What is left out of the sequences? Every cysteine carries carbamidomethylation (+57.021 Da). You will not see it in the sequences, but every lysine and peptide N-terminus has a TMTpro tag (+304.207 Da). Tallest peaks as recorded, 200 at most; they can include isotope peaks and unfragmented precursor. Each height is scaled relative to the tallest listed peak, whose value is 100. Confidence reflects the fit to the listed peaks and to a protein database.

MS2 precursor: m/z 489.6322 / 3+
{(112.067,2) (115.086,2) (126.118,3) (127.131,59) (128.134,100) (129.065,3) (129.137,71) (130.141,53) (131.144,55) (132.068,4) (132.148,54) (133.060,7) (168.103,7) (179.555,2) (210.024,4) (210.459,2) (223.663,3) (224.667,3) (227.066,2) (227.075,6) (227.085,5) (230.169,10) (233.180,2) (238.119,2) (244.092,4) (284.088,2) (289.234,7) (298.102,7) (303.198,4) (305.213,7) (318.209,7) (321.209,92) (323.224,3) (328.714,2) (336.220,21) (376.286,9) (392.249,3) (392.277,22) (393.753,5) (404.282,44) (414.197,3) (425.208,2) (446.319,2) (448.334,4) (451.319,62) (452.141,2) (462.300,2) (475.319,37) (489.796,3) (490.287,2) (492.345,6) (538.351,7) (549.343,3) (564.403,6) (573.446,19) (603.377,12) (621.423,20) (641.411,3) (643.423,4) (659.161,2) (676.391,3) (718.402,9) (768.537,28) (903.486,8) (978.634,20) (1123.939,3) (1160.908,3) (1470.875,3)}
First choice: VAQDQGIK
Confidence: 0.99
Modified residues: only the fixed ones | Formula: C52[13C]14H113N13[15N]4O19 | Calculated monoisotopic mass: 1465.8750 Da | Precursor mass error: -0.1 ppm | Share of listed intensity explained: 63% | Backbone bonds with an ion: 7 of 7 | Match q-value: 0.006
What each peak is:
- 128.13: reporter ion
- 129.14: reporter ion
- 451.32: y1
- 127.13: reporter ion
- 131.14: reporter ion
- 132.15: reporter ion
- 130.14: reporter ion
- 404.28: b1
- 475.32: b2
- 621.42: y3
- 603.38: b3
- 376.29: a1
- 718.40: b4
- 903.49: b6
- 305.21: cleaved tag
- 564.40: y2
- 414.20: int(DQGI)
- 126.12: reporter ion

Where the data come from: Peptides were generated by digestion with trypsin. Spectra from Orbitrap Exploris 480. The software merged each recognised isotope cluster into one peak at charge 1.